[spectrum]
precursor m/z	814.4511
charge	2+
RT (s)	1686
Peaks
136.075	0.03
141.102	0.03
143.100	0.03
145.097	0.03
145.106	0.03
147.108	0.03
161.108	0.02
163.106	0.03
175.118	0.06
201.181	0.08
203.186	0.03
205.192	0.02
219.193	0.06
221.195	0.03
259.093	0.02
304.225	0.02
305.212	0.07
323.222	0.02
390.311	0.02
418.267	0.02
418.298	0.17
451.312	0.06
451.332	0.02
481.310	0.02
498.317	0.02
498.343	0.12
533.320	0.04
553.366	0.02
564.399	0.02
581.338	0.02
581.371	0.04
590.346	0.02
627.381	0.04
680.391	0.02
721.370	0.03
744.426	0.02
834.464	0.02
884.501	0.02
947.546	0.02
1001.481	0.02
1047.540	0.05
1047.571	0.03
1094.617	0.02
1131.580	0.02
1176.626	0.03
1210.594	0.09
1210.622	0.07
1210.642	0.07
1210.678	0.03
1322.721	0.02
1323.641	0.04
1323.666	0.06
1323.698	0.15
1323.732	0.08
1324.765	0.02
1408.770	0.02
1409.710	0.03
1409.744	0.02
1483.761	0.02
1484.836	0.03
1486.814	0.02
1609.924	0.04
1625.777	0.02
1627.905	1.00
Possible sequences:
1. [iTRAQ8plex]-LYYQEEPLLR, probability 0.99
Modifications: an iTRAQ 8-plex tag on the N-terminus
Chemical formula: C69[13C]7H118N17[15N]O21
Theoretical neutral mass: 1626.8924 Da
Precursor mass error: -2.9 ppm
Bond coverage: 6 of 9
Stretches of unproven order: Q4-E5, P7-L9
Labelled peaks:
136.075 Imm-Y
175.118 y1
305.212 cleaved tag
418.298 b1
481.310 y4-NH3
498.343 y4
553.366 a2
581.371 b2
627.381 y5
744.426 b3
884.501 y7
1047.540 y8
1210.594 b7-NH3
1210.622 y9
1323.666 b8-NH3
1627.905 parent

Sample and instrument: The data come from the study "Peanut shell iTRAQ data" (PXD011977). The sample was prepared from Arachis hypogaea. Sample details: run type: fraction series; material: shell; extract: high-pH reversed-phase peptide fraction; itraq channels: mixed treatment conditions. Protein digestion was performed with trypsin. Instrument of acquisition: TripleTOF 5600.